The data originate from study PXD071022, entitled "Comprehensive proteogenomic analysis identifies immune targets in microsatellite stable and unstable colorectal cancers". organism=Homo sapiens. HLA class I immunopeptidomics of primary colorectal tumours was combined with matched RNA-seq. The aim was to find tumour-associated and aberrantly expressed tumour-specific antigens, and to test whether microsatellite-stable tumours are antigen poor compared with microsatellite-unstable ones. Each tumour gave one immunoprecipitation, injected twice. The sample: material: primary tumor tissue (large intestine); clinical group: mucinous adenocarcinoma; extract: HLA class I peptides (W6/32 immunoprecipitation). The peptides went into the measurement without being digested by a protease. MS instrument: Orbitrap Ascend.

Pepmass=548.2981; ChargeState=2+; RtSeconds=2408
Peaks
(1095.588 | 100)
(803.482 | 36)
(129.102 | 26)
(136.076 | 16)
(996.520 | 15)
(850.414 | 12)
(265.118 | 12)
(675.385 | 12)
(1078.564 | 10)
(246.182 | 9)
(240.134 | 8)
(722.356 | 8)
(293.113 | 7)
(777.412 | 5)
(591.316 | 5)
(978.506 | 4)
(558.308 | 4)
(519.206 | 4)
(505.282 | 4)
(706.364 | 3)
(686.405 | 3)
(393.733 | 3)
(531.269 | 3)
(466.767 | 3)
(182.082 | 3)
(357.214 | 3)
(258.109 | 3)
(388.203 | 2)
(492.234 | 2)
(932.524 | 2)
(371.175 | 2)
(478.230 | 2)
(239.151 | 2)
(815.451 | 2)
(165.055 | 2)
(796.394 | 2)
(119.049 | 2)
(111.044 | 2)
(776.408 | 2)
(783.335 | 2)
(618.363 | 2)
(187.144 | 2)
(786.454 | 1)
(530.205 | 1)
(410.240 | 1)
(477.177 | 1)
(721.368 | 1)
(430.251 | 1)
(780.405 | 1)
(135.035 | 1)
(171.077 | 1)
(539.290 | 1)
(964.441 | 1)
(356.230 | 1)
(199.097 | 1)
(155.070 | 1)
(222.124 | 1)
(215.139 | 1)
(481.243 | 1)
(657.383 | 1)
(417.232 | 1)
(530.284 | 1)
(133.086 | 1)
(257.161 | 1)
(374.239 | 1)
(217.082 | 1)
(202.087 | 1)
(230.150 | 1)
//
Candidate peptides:
  YEKGIMQKV - 99%
Modifications: none
Calculated monoisotopic mass: 1094.5794 Da
Precursor mass error: +2.0 ppm
Explained intensity: 66%
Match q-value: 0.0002
Measured neutral mass: 1094.582 Da
Order not shown by the fragments: none
Annotated peaks: 136.076 = Imm-Y, 246.182 = y_2, 265.118 = a_2, 293.113 = b_2, 356.230 = y_3-H2O, 357.214 = y_3-NH3, 374.239 = y_3, 388.203 = internal MQK, 393.733 = y_7-NH3(2+), 430.251 = internal KGIM, 466.767 = y_8(2+), 478.230 = b_4, 481.243 = b_8-NH3(2+), 505.282 = y_4, 539.290 = prec-H2O(2+), 591.316 = b_5, 618.363 = y_5, 675.385 = y_6, 722.356 = b_6, 786.454 = y_7-NH3, 803.482 = y_7, 850.414 = b_7, 932.524 = y_8, 978.506 = b_8, 1095.588 = prec